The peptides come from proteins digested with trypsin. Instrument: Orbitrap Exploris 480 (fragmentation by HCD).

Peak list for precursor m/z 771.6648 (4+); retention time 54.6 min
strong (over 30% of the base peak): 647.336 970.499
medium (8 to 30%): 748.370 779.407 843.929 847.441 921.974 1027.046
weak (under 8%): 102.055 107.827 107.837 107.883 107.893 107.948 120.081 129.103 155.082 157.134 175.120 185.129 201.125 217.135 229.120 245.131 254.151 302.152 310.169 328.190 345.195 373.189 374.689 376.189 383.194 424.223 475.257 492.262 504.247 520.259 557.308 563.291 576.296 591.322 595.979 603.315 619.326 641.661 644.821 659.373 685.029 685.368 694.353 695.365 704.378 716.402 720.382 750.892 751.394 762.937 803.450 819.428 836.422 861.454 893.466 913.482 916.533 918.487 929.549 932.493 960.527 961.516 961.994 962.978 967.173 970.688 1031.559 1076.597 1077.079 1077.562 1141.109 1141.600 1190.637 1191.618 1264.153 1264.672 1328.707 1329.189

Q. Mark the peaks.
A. immonium E = 102.055, immonium F = 120.081, int. PG = 155.082, a2 = 157.134, y1 = 175.120, b2 = 185.129, int. VE-CO = 201.125, int. PF-CO = 217.135, int. VE = 229.120, int. PF = 245.131, int. PGV = 254.151, int. PFG = 302.152, int. VEV = 328.190, int. APFG = 373.189, int. FVE = 376.189, int. PGVE = 383.194, int. FVEV = 475.257, int. PFGAF = 520.259, b6 = 557.308, y9++ = 576.296, y15+++ = 595.979, int. PFGAFV = 619.326, y10++ = 644.821, y17+++ = 647.336, y18+++ = 685.029, y18+++ M+1 = 685.368, y11++ = 694.353, b7 = 704.378, y12++ = 750.892, y12++ M+1 = 751.394, y13++ = 779.407, b8 = 803.450, y6 = 836.422, y14++ = 843.929, y15++ = 893.466, y16++ = 921.974, b9 = 932.493, y17-NH3++ = 961.994, y26+++ = 967.173, y17++ = 970.499, y18++ = 1027.046, b10 = 1031.559, y19++ = 1076.597, y20++ = 1141.109, y21++ = 1190.637, y22++ = 1264.153

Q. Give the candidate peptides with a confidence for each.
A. LAPFGAFVEVLPGVEGLVHVSEMSWTRR
Match confidence: almost certain